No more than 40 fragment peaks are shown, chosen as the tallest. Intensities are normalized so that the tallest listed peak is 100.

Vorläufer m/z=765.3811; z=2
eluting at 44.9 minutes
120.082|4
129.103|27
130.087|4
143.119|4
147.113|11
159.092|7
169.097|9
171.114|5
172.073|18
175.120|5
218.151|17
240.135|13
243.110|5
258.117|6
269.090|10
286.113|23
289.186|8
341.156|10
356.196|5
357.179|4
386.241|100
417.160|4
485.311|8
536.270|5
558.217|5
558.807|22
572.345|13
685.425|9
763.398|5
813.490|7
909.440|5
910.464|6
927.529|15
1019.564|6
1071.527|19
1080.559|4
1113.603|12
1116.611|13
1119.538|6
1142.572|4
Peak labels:
mz,ion
386.24,y4
129.10,y1-H2O
286.11,b3
172.07,b2
218.15,y2
927.53,y9
572.35,y6
240.14,int(PAA)
1113.60,y10
147.11,y1
269.09,b3-NH3
685.43,y7
169.10,int(PA)
485.31,y5
289.19,y3
159.09,imm W
813.49,y8
258.12,a3
243.11,int(NQ)
356.20,int(NQL)
130.09,y1-NH3
417.16,b4
Possible sequences:
- GNNMWNQLSVPAAK - 99%
Mods: none | Calculated mass: 1528.7456 Da | Mass error: +1.3 ppm | Matched intensity: 71% | Bond coverage: 12 of 13 | Precursor neutral mass: 1528.748 Da

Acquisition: Protease used: trypsin. Peptides were fragmented with HCD.